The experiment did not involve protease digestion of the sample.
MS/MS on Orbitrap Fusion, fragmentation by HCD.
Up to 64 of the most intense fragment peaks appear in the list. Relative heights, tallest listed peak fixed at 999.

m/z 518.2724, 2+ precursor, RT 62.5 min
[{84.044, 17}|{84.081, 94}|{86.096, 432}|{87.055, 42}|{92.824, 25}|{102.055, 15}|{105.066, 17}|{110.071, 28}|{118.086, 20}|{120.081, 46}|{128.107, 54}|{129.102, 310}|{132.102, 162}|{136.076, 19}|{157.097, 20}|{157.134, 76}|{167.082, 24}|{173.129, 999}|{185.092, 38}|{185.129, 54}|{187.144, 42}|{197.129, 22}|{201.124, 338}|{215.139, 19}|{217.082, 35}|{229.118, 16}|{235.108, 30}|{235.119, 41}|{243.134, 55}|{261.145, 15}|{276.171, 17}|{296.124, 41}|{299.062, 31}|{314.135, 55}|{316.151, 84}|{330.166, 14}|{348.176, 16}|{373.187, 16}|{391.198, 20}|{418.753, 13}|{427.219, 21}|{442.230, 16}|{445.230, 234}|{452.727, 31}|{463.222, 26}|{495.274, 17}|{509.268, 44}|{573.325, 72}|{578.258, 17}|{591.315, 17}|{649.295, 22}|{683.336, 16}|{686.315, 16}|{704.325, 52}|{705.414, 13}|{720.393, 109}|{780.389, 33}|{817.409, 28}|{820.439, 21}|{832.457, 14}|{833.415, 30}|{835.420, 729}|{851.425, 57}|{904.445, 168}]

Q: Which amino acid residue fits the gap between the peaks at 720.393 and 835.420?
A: Difference 115.027, in line with aspartate (D) (residue mass 115.027).

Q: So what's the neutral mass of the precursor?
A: Taking the proton mass 1.00728 off the m/z and then multiplying by 2 gives 1034.530 Da.

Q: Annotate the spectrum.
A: y1 (132.102); y2 (261.145); y3 (348.176); y4 (445.230); y5 (573.325); y6 (720.393); y7 (835.420); b2 (201.124); b3 (316.151); b4 (463.222); b5 (591.315); b8 (904.445); b8^2 (452.727); y2-H2O (243.134); y3-H2O (330.166); y4-H2O (427.219); y7-H2O (817.409); a2 (173.129); parent-H2O^2 (509.268); int. PS-CO (157.097); int. PS-H2O (167.082); int. PS (185.092); int. SE (217.082); int. ID (229.118); int. FK (276.171); int. PSE-H2O (296.124); int. PSE (314.135); int. DFK (391.198); int. KPSE (442.230); immonium E-H2O (84.044); immonium K-NH3 (84.081); immonium L/I (86.096); immonium E (102.055); immonium F (120.081)

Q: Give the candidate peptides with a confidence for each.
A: SIDFKPSEI
Posterior probability: 0.99

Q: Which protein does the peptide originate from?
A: Proteasome subunit alpha type-6 (PSMA6, P60900), residues 207 to 215.

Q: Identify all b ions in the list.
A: b2, b3, b4, b5 and b8.

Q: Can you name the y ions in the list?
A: y1, y2, y3, y4, y5, y6 and y7.

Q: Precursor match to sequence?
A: The calculated m/z equals 518.2715; accordingly, the error equals +1.8 ppm.